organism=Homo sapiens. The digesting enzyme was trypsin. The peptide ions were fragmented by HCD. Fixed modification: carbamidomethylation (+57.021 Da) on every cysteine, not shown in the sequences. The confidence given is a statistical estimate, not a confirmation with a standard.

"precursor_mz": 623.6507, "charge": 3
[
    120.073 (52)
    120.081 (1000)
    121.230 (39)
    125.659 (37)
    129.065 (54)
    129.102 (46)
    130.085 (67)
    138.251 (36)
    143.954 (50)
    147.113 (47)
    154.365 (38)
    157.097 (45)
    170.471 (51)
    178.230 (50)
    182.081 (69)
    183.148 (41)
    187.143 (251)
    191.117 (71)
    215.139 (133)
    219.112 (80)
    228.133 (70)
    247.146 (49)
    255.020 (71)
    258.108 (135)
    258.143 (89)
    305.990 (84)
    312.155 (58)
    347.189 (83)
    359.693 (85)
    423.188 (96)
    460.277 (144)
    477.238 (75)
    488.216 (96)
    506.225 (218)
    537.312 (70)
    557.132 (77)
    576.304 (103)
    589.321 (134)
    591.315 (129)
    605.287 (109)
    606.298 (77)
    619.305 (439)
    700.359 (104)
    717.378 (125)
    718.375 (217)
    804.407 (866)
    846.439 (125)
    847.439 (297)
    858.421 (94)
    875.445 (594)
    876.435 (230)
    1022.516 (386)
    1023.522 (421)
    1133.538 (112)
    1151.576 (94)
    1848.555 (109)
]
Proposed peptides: {"ITGEAFVQFASQELAEK isolated at M+1": 0.90}
Theoretical neutral mass: 1866.9363 Da
Protein: Heterogeneous nuclear ribonucleoprotein F (HNRNPF, P52597)
Residues: 151-167
Taxon: Homo sapiens
Precursor neutral mass: 1867.930 Da (M+1 peak)
Order taken from the database: I1-T2, G3-F6, A15-E16
Peak labels: 120.081 imm. F; 129.102 y1-18; 130.085 y1-17; 147.113 y1; 187.143 a2; 191.117 internal AF-28; 215.139 b2; 219.112 internal AF; 228.133 internal VQ; 247.146 internal FV; 258.108 internal QE; 258.143 y2-18; 347.189 y3; 460.277 y4; 589.321 y5; 591.315 a6; 619.305 b6; 700.359 b7-18; 717.378 y6; 718.375 b7; 804.407 y7; 846.439 b8; 847.439 b8+i; 858.421 y8-17; 875.445 y8; 1022.516 y9; 1023.522 y9+i; 1133.538 y10-17; 1151.576 b11